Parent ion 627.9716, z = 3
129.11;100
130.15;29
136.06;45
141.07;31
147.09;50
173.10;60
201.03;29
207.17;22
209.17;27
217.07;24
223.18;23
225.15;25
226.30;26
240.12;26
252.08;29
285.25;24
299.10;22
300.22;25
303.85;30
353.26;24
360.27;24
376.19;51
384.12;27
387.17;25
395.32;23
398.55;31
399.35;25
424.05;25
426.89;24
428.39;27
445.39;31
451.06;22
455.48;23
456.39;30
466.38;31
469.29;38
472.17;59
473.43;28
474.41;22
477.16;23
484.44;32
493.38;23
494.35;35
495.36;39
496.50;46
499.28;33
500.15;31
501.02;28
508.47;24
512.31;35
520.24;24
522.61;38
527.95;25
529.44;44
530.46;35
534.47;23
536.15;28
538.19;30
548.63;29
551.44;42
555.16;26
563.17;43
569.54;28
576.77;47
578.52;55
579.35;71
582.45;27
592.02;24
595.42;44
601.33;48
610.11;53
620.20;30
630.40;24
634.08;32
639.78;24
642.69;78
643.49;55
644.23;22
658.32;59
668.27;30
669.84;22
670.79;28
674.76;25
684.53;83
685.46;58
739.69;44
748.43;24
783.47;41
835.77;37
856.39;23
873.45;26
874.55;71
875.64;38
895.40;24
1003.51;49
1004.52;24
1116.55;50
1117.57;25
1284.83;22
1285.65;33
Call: LSSET[+79.9663]PALESEGPQTKK, moderate or LSS[+79.9663]ETPALESEGPQTKK, very low
Protein match: Multisite-specific tRNA:(cytosine-C(5))-methyltransferase (NCL1, P38205) | Measured neutral mass: 1880.893 Da
Peak identities (best match): 147.09 [y1 +K], 376.19 [y3 +TK], 601.33 [y5 +PQ], 658.32 [y6 +G], 874.55 [y8 +SE], 1003.51 [y9 +E], 1116.55 [y10 +L], 642.69 [y12(2+) +PA], 201.03 [b2 +LS], 129.11 [y1-H2O], 856.39 [y8-H2O], 493.38 [y9-H2O(2+)], 684.53 [y13-H3PO4(2+)], 668.27 [b7-H3PO4], 499.28 [b10-H3PO4(2+)], 173.10 [a2], 595.42 [prec-H3PO4(3+)], 875.64 [y8 M+1], 1004.52 [y9 M+1], 1117.57 [y10 M+1]

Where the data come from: The sample is from Saccharomyces cerevisiae. Proteins were proteolysed with trypsin. Spectra were acquired on Orbitrap Fusion Lumos. Fragment tolerance: 0.5 m/z.